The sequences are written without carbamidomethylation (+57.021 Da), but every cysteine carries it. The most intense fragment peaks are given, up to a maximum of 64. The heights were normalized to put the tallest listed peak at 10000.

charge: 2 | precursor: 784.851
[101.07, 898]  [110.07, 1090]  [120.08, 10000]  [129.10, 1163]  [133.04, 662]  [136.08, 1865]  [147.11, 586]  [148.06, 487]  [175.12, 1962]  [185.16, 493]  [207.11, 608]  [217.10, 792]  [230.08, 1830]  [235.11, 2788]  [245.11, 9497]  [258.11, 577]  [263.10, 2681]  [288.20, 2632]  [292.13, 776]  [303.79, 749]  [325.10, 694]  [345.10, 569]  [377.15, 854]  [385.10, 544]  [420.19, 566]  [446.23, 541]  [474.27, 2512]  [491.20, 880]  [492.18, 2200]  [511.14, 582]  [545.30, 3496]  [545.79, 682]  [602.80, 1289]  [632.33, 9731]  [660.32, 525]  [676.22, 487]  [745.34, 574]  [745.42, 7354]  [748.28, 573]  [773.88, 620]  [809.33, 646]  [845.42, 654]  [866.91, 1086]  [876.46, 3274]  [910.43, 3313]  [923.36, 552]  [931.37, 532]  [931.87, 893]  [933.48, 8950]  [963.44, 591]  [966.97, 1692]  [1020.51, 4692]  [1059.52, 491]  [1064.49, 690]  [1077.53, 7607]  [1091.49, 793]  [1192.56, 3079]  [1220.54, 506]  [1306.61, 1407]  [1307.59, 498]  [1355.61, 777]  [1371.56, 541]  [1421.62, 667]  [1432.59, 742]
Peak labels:
175.12,y(1)
288.20,y(2)
474.27,y(4)
545.30,y(5)
632.33,y(6)
745.42,y(7)
876.46,y(8)
933.48,y(9)
1020.51,y(10)
1077.53,y(11)
1192.56,y(12)
1306.61,y(13)
1421.62,y(14)
263.10,b(2)
377.15,b(3)
1059.52,y(11)-H2O
676.22,b(7)-NH3
235.11,a(2)
230.08,internal DN
258.11,internal AGE
345.10,internal DND
120.08,imm(F)
Likeliest peptide: FDNDGSGMISAGELR
Chance of being right: 99%
Runners-up: none
PTMs: none | Molecular formula: C64H101N19O25S | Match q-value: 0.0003 | Observed mass: 1567.687 Da | Termini: one end was not made by the enzyme | Order not shown by the fragments: G12-E13

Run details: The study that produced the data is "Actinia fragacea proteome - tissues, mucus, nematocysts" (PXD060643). The sample comes from Actinia fragacea. SDT lysis with sonication (tissues homogenised), FASP with trypsin digestion, C18 desalting; nano-LC-MS/MS on PepMap C18 column, Q Exactive HF, positive mode, data-dependent top-15 acquisition. The sample: extract: SDT buffer protein extract, trypsin digest. The proteins underwent trypsin digestion. Fragmentation was carried out by HCD, with Q Exactive HF as the instrument.